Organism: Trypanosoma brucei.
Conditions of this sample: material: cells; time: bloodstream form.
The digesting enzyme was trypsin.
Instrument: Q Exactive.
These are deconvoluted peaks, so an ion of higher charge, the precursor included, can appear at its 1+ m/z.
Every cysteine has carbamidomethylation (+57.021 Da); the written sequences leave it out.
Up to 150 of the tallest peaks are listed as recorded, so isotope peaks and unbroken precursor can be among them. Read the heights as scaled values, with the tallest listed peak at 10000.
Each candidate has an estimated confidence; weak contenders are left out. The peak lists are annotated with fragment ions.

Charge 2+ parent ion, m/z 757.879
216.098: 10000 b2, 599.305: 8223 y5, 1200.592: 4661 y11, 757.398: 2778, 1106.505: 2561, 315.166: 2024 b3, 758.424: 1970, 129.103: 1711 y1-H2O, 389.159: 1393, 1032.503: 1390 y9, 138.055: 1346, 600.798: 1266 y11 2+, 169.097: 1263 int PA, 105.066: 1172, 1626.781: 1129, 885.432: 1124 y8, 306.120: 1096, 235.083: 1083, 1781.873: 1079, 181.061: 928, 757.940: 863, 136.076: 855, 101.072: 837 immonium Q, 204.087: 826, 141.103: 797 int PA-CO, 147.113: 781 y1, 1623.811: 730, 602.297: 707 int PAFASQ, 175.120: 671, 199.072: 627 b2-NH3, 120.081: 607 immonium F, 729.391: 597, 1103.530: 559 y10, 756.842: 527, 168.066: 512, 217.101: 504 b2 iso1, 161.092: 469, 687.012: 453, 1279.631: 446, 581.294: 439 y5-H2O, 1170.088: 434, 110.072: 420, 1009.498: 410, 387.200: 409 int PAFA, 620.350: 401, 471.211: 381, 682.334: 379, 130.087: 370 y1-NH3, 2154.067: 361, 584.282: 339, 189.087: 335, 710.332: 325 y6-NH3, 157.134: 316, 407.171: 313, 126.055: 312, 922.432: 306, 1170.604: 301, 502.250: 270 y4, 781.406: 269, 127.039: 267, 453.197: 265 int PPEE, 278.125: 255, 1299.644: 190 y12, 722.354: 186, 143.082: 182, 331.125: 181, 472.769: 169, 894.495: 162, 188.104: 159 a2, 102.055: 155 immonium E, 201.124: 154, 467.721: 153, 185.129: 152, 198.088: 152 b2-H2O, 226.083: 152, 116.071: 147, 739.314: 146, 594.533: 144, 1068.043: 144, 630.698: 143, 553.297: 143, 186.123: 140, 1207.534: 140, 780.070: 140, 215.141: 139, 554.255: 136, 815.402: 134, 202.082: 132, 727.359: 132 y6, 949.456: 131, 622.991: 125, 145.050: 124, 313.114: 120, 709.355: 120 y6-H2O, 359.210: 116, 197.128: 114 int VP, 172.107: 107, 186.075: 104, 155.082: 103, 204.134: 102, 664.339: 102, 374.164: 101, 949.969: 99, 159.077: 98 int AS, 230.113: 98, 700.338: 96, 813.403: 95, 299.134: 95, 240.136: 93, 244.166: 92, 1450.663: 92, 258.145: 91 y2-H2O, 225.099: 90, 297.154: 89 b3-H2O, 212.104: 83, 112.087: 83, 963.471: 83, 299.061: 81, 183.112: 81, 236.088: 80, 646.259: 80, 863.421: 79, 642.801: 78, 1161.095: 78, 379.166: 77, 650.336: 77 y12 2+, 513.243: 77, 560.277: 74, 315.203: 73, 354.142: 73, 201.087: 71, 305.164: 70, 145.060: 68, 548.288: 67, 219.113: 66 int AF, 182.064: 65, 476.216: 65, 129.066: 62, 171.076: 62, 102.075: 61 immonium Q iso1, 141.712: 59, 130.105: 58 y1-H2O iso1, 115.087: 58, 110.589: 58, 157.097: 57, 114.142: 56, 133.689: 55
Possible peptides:
1. SQVPAFASQPPEEK | 99%
Formula: C67H103N17O23 | Theoretical neutral mass: 1513.7413 Da | Matched intensity: 53% | Bonds covered: 9 of 13 | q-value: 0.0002 | Species: Trypanosoma brucei | Precursor neutral mass: 1513.743 Da | Residues whose order the peaks leave open: S1-Q2, A7-S8, P11-E13